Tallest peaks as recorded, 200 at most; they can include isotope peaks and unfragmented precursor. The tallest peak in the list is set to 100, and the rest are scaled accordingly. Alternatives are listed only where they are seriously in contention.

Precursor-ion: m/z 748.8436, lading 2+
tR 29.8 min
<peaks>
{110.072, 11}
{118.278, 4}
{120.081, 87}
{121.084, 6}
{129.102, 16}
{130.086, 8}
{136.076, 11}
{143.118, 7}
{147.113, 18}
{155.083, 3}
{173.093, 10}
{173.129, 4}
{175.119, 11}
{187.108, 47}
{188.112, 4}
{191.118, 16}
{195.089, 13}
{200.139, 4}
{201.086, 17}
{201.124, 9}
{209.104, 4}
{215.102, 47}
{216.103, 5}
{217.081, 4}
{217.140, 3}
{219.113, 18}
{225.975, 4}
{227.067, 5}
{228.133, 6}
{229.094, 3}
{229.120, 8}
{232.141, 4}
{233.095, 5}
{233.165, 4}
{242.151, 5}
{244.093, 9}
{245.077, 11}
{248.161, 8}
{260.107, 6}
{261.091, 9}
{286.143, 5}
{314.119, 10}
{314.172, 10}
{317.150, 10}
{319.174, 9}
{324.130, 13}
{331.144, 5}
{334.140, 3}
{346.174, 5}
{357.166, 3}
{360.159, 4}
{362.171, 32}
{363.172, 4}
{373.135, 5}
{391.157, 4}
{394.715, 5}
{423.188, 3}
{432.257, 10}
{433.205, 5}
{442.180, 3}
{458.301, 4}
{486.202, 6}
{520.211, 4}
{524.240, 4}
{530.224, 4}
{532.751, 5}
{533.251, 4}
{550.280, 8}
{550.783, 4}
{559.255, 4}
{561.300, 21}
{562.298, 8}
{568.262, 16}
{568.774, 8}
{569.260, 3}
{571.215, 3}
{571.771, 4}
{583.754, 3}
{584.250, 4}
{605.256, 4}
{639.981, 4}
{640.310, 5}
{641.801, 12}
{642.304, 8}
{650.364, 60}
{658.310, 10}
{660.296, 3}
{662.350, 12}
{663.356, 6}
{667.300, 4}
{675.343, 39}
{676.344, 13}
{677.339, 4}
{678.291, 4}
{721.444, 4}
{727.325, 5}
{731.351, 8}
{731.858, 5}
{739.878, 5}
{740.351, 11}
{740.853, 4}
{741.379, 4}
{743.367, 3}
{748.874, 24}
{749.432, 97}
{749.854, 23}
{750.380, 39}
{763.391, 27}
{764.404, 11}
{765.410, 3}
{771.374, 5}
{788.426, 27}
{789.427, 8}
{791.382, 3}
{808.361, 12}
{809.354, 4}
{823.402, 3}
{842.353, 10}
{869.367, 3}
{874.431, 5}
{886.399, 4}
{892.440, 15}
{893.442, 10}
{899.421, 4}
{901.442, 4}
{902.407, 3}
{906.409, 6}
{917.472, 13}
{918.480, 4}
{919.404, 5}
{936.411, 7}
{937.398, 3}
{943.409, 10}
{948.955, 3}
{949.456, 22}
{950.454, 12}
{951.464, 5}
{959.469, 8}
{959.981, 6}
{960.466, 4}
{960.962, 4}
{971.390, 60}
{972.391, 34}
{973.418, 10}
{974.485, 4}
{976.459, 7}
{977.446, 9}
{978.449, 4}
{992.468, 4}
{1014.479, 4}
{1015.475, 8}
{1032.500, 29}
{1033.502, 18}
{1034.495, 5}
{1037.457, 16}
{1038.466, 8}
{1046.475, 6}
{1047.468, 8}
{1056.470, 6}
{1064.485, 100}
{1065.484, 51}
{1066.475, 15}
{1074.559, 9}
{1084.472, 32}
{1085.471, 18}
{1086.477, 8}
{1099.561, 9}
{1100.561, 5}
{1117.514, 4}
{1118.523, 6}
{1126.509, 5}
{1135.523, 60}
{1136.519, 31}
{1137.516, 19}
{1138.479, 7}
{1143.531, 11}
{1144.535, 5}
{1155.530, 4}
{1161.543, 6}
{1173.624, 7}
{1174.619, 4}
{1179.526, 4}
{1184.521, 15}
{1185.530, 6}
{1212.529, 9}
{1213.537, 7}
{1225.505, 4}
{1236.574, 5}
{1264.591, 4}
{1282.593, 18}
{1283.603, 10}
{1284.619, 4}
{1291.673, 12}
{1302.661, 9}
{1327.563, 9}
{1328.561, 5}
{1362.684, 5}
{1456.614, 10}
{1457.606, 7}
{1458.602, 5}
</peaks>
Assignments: 120.08 (immonium F); 121.08 (immonium F M+1); 175.12 (y(1)); 187.11 (a(2)); 188.11 (a(2) M+1); 215.10 (b(2)); 216.10 (b(2) M+1); 232.14 (y(2)); 244.09 (int(AN[Deamidated]G)); 319.17 (y(3)); 334.14 (int(FAN[Deamidated])); 362.17 (b(3)); 363.17 (b(3) M+1); 373.14 (int(AN[Deamidated]GE)); 432.26 (y(4)); 433.21 (b(4)); 524.24 (y(10)-NH3^2+); 530.22 (b(5)-H2O); 532.75 (y(10)^2+); 533.25 (y(10)^2+ M+1); 559.26 (y(11)-H2O^2+); 561.30 (y(5)); 562.30 (y(5) M+1); 568.26 (y(11)^2+); 605.26 (b(6)); 641.80 (y(12)^2+); 642.30 (y(12)^2+ M+1); 662.35 (y(6)); 663.36 (y(6) M+1); 763.39 (y(7)); 874.43 (y(8)-H2O); 892.44 (y(8)); 893.44 (y(8) M+1); 949.46 (y(9)); 950.45 (y(9) M+1); 951.46 (y(9) M+2); 1046.48 (y(10)-H2O); 1047.47 (y(10)-NH3); 1064.49 (y(10)); 1065.48 (y(10) M+1); 1117.51 (y(11)-H2O); 1118.52 (y(11)-H2O M+1); 1135.52 (y(11)); 1136.52 (y(11) M+1); 1137.52 (y(11) M+2); 1264.59 (y(12)-H2O); 1282.59 (y(12)); 1283.60 (y(12) M+1)
Peptide matches: {"DVFAN[Deamidated]GETTELSGR": "99%"}
Mods: deamidation on N5
Intensity explained: 36%
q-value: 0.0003
Precursor neutral mass: 1495.673 Da

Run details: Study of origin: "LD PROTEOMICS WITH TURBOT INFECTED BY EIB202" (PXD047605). The sample derives from Scophthalmus maximus. Proteolysis was carried out with trypsin. Mass spectrometer: Q Exactive HF. Fragmentation method: HCD.